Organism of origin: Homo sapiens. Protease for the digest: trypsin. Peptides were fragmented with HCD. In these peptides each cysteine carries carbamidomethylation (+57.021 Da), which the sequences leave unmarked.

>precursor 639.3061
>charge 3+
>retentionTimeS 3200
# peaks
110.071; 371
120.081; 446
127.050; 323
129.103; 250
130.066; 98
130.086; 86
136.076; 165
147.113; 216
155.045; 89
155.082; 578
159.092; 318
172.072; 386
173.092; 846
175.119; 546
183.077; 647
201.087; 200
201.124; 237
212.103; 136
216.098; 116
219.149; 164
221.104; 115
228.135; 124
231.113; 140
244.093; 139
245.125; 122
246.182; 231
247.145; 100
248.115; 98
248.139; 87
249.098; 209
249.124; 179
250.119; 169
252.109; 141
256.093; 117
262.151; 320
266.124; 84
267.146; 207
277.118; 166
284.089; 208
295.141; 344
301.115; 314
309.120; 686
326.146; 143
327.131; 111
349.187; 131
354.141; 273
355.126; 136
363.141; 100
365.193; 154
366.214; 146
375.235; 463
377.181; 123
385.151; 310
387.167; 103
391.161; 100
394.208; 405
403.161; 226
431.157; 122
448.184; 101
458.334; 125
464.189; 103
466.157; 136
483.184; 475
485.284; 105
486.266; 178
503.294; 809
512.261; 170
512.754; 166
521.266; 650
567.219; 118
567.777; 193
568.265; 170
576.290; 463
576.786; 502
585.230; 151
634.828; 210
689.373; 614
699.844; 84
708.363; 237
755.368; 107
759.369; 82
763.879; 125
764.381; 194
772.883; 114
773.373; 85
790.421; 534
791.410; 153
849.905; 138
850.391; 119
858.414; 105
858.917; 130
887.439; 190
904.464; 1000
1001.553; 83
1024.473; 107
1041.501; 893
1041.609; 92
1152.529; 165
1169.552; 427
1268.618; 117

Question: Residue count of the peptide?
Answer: Residues: 16.

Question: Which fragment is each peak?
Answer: 175.119 y1 +R; 262.151 y2 +S; 375.235 y3 +L; 503.294 y4 +Q; 689.373 y5 +W; 790.421 y6 +T; 904.464 y7 +N; 521.266 y8++ +H; 634.828 y10++ +VQ; 708.363 y11++ +F; 772.883 y12++ +E; 858.414 y14++ +GN; 201.087 b2 +EA; 245.125 y2-NH3; 485.284 y4-H2O; 486.266 y4-NH3; 887.439 y7-NH3; 512.261 y8-H2O++; 512.754 y8-NH3++; 576.290 y9-H2O++; 576.786 y9-NH3++; 699.844 y11-NH3++; 763.879 y12-H2O++; 849.905 y14-NH3++; 183.077 b2-H2O; 354.141 b4-H2O; 355.126 b4-NH3; 483.184 b5-H2O; 173.092 a2; 172.072 int GN; 201.124 int LS; 216.098 int NT; 219.149 int FV-CO; 228.135 int VQ; 244.093 int NE; 247.145 int FV; 249.124 int EF-CO; 252.109 int HN; 266.124 int QH; 277.118 int EF; 301.115 int GNE; 365.193 int VQH; 391.161 int NEF; 448.184 int GNEF; 110.071 immonium H; 120.081 immonium F; 159.092 immonium W; 764.381 y12-H2O++ 13C; 858.917 y14++ 13C

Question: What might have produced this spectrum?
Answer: EAGNEFVQHNTWQLSR
Est. probability: 0.99

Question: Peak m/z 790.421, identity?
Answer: That peak, m/z 790.421, is y6: the last 6 residues (TWQLSR), charge 1+.

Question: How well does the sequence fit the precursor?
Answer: The calculated value is m/z 639.3064, and the resulting error is -0.4 ppm.

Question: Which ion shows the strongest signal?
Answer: The peak at m/z 904.464 comes from y7, that is, the last 7 residues (NTWQLSR), charge 1+.

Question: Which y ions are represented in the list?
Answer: y1, y2, y3, y4, y5, y6, y7, y8, y10, y11, y12 and y14.